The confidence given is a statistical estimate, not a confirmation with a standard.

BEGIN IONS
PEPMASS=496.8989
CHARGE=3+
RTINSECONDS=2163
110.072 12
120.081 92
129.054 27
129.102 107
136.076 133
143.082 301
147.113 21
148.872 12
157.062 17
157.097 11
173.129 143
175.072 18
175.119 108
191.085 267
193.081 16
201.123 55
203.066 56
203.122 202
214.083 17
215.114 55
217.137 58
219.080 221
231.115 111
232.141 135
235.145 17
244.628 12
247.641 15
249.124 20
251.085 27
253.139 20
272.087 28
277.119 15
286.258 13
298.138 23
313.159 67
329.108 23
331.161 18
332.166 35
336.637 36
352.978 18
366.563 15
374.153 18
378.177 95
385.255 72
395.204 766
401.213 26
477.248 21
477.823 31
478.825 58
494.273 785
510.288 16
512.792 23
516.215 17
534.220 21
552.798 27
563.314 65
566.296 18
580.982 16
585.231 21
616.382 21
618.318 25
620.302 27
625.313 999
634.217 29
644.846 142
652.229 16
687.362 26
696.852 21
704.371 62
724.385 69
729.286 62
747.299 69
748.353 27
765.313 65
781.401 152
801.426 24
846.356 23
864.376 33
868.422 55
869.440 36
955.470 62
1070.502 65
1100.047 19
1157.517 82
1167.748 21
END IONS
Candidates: {"SMISDSSGVMVYGR": 0.99}
Mods: none
Molecular formula: C61H101N17O22S2
Precursor mass error: +0.0 ppm
Explained intensity: 74%
Protein's organism: Homo sapiens
Order taken from the database: S1-M2
Ion assignments:
129.102 int(GV-CO)
136.076 Imm-Y
157.062 int(SS-H2O)
157.097 int(GV)
173.129 int(IS-CO)
175.072 int(SS)
175.119 y1
191.085 a2
201.123 int(IS)
203.066 int(SD)
203.122 int(VM-CO)
215.114 y2-NH3
219.080 b2
231.115 int(VM)
232.141 y2
247.641 y4 2+
313.159 y5 2+
331.161 int(SSGV)
332.166 b3
378.177 y3-NH3
395.204 y3
477.248 y4-NH3
494.273 y4
516.215 b5-H2O
534.220 b5
625.313 y5
724.385 y6
747.299 b8-H2O
765.313 b8
781.401 y7
846.356 b9-H2O
864.376 b9
868.422 y8
955.470 y9
1070.502 y10
1157.517 y11

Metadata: Origin (species): Homo sapiens. Fragmentation = HCD.